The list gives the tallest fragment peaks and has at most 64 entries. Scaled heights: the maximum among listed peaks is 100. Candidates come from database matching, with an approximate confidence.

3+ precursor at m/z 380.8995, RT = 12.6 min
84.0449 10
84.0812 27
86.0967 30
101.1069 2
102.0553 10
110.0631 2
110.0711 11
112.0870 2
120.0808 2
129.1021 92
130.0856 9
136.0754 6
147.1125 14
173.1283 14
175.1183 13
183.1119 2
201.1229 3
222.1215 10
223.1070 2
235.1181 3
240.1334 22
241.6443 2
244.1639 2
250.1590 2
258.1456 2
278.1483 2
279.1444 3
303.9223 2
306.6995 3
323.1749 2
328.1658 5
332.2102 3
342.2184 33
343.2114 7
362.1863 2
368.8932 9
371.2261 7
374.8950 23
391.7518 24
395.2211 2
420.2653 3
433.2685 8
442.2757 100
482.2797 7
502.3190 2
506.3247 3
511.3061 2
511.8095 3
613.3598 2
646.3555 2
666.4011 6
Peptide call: EKTVAIRPAR
Probability correct: 99%
Modified residues: none | Theoretical neutral mass: 1139.6775 Da | Cleavages seen: 8 of 9 | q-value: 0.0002 | Measured neutral mass: 1139.677 Da
Matched peaks: 175.12 [y1 +R], 343.21 [y3 +PA], 250.16 [y4²⁺ +R], 306.70 [y5²⁺ +I], 342.22 [y6²⁺ +A], 391.75 [y7²⁺ +V], 442.28 [y8²⁺ +T], 506.32 [y9²⁺ +K], 258.15 [b2 +EK], 482.28 [y4-NH3], 241.64 [y4-NH3²⁺], 666.40 [y6-NH3], 433.27 [y8-H2O²⁺], 240.13 [b2-H2O], 102.06 [a1], 374.90 [p-H2O³⁺], 173.13 [internal TV-CO], 183.11 [internal TV-H2O], 201.12 [internal TV], 84.04 [immonium E-H2O], 84.08 [immonium K-NH3], 86.10 [immonium L/I], 101.11 [immonium K], 112.09 [immonium R-NH3]

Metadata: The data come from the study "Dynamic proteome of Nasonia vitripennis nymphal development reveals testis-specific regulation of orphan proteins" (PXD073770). Sample source (organism): Nasonia vitripennis. The peptides result from digestion with trypsin. Data acquired on Q Exactive HF.